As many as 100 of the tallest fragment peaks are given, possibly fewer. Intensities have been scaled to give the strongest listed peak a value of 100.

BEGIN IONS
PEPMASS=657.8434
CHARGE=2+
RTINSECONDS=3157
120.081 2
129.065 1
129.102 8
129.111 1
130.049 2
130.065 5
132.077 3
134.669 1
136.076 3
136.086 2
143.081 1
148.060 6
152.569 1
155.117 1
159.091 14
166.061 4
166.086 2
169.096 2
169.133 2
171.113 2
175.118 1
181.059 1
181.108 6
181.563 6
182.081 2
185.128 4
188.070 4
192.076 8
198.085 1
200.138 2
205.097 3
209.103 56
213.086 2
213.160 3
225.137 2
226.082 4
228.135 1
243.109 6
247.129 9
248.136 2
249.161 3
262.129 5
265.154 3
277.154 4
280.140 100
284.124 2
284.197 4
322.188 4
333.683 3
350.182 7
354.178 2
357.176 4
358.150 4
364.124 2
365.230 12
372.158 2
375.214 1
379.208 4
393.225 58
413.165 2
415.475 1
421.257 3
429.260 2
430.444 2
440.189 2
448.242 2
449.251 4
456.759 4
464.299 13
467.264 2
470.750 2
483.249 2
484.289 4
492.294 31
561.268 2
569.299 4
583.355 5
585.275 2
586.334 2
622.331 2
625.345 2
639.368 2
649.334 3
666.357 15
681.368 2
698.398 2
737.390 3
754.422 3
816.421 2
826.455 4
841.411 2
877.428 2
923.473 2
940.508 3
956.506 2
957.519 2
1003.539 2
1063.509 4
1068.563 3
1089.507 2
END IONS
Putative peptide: NQKIVNGWQVE, 90%
PTMs: none | Theoretical neutral mass: 1313.6728 Da | Precursor mass error: -0.4 ppm | Explained intensity: 14% | Cleavages seen: 7 of 10 | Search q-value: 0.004 | From protein: Glycogen phosphorylase, brain form (PYGB, P11216) | Residues: 168-178 | Measured neutral mass: 1313.672 Da | Termini: one end was not made by the enzyme | Order taken from the database: N1-Q2, K3-I4, N6-G7
Peak identities: 148.06 is y1, 247.13 is y2, 561.27 is y4, 243.11 is b2, 484.29 is b4, 583.36 is b5, 754.42 is b7, 940.51 is b8, 470.75 is b8^2, 1068.56 is b9, 130.05 is y1-H2O, 357.18 is y3-H2O, 226.08 is b2-NH3, 354.18 is b3-NH3, 467.26 is b4-NH3, 737.39 is b7-NH3, 923.47 is b8-NH3, 649.33 is p-NH3^2, 159.09 is imm. W

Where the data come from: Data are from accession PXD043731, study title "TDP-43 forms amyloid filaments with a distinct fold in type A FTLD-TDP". Sample source (organism): Homo sapiens. The proteins were cleaved with chymotrypsin. Recorded with HCD fragmentation (instrument: Orbitrap Eclipse).